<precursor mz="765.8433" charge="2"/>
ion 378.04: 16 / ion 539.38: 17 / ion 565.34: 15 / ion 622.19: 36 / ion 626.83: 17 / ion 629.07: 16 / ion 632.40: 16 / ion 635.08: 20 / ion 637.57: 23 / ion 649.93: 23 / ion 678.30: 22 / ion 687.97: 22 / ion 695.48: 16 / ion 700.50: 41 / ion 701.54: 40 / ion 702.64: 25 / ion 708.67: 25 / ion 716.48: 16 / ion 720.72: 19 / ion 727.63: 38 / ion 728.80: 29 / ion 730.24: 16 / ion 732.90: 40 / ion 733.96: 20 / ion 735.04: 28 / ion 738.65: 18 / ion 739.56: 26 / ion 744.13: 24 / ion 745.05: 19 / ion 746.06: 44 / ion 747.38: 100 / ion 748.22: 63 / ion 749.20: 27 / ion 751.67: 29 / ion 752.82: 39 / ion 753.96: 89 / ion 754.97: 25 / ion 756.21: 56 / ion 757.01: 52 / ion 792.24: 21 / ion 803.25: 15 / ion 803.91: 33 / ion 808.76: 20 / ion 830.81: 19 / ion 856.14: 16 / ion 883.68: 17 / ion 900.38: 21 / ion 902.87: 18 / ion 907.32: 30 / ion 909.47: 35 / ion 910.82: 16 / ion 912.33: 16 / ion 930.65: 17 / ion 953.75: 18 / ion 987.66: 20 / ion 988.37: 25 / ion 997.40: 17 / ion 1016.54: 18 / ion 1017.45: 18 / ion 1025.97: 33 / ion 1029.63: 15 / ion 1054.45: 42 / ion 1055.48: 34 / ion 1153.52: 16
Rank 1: YDVVFDAVGEC(+57.02)EK
Reliability: 90%
Modified residues: carbamidomethylation on C11
Theoretical neutral mass: 1529.6708 Da
Mass error: +0.8 ppm
Explained intensity: 15%
Bond coverage: 6 of 12
Protein: Enoyl reductase (ER) domain-containing protein (KP509_05G034600, A0A8T2UMV8)
Species: Ceratopteris richardii
Order taken from the database: Y1-D2, D6-V8, E10-K13
Assignments:
ion 378.04: 16 b(3) / ion 539.38: 17 unassigned / ion 565.34: 15 y(4) / ion 622.19: 36 y(5) / ion 626.83: 17 y(11)++ / ion 629.07: 16 unassigned / ion 632.40: 16 unassigned / ion 635.08: 20 unassigned / ion 637.57: 23 unassigned / ion 649.93: 23 unassigned / ion 678.30: 22 unassigned / ion 687.97: 22 unassigned / ion 695.48: 16 unassigned / ion 700.50: 41 unassigned / ion 701.54: 40 unassigned / ion 702.64: 25 unassigned / ion 708.67: 25 unassigned / ion 716.48: 16 unassigned / ion 720.72: 19 unassigned / ion 727.63: 38 unassigned / ion 728.80: 29 unassigned / ion 730.24: 16 unassigned / ion 732.90: 40 unassigned / ion 733.96: 20 unassigned / ion 735.04: 28 unassigned / ion 738.65: 18 unassigned / ion 739.56: 26 unassigned / ion 744.13: 24 unassigned / ion 745.05: 19 unassigned / ion 746.06: 44 unassigned / ion 747.38: 100 unassigned / ion 748.22: 63 unassigned / ion 749.20: 27 unassigned / ion 751.67: 29 unassigned / ion 752.82: 39 unassigned / ion 753.96: 89 unassigned / ion 754.97: 25 unassigned / ion 756.21: 56 unassigned / ion 757.01: 52 unassigned / ion 792.24: 21 y(7) or b(7)-H2O / ion 803.25: 15 unassigned / ion 803.91: 33 unassigned / ion 808.76: 20 unassigned / ion 830.81: 19 unassigned / ion 856.14: 16 unassigned / ion 883.68: 17 unassigned / ion 900.38: 21 unassigned / ion 902.87: 18 unassigned / ion 907.32: 30 y(8) / ion 909.47: 35 b(8) / ion 910.82: 16 unassigned / ion 912.33: 16 unassigned / ion 930.65: 17 unassigned / ion 953.75: 18 unassigned / ion 987.66: 20 unassigned / ion 988.37: 25 unassigned / ion 997.40: 17 unassigned / ion 1016.54: 18 unassigned / ion 1017.45: 18 unassigned / ion 1025.97: 33 unassigned / ion 1029.63: 15 unassigned / ion 1054.45: 42 y(9) / ion 1055.48: 34 y(9) 13C / ion 1153.52: 16 y(10)

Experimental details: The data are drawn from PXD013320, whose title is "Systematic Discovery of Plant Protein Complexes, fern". The sample was obtained from Ceratopteris richardii. Conditions of this sample: run type: fraction series; material: frond extract; extract: native extract, size exclusion chromatography. Protease: trypsin. Instrument for these spectra: Orbitrap Fusion. The fragment scans are low resolution (about ±0.5 m/z).